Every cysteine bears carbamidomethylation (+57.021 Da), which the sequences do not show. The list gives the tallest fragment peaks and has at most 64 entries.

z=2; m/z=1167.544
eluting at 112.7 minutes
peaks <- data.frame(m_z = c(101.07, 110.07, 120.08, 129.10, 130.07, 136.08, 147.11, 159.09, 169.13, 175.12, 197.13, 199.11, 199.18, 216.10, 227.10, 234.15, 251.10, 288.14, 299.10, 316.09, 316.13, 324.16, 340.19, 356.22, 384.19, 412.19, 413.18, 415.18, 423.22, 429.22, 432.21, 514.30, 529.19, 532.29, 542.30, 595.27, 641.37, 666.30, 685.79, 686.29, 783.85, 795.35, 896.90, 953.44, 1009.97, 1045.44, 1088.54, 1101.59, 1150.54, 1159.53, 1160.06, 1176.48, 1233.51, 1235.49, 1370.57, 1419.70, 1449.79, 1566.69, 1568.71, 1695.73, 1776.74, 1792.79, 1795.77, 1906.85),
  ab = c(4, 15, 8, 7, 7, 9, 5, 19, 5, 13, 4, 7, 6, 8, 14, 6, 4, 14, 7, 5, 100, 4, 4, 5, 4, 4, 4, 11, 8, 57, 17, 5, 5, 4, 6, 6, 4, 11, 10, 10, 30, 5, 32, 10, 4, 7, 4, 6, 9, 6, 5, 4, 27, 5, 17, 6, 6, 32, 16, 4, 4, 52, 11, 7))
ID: WEILPEPVHGMYSEAYPCR - 99%
Formula: C106H152N26O30S2
Explained intensity: 78%
Bonds covered: 14 of 18
Source protein: NADH-ubiquinone oxidoreductase subunit NUO2 (NUO2, Q5AEI1)
Location: 163-181
Organism: Candida albicans
Precursor neutral mass: 2333.073 Da
Residues whose order the peaks leave open: W1-E2, P7-V8, Y12-S13, P17-C18
Peak assignments: 175.12 -> y_1+; 432.21 -> y_3+; 595.27 -> y_4+; 666.30 -> y_5+; 795.35 -> y_6+; 1045.44 -> y_8+; 1176.48 -> y_9+; 1233.51 -> y_10+; 1370.57 -> y_11+; 685.79 -> y_11++; 1566.69 -> y_13+; 783.85 -> y_13++; 1695.73 -> y_14+; 1792.79 -> y_15+; 896.90 -> y_15++; 953.44 -> y_16++; 1009.97 -> y_17++; 316.13 -> b_2+; 429.22 -> b_3+; 542.30 -> b_4+; 1101.59 -> b_9+; 415.18 -> y_3-NH3+; 288.14 -> a_2+; 514.30 -> a_4+; 169.13 -> internal PV-CO; 197.13 -> internal PV; 199.11 -> internal PE-CO; 227.10 -> internal PE; 251.10 -> internal YS; 324.16 -> internal PEP; 340.19 -> internal LPE; 356.22 -> internal EIL; 423.22 -> internal PEPV; 110.07 -> imm. H; 136.08 -> imm. Y; 159.09 -> imm. W; 686.29 -> y_11++ isotope

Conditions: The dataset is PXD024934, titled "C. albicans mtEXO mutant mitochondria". Sample origin: Candida albicans. Isolated mitochondria; filter-aided sample preparation with trypsin digestion on 30 kDa spin filters; LC-MS/MS on an LTQ Orbitrap Elite. Recorded for this sample: material: isolated mitochondria; extract: FASP trypsin digest. Digestion was done with trypsin. Peptides were fragmented with HCD and the spectra were recorded on LTQ Orbitrap Elite.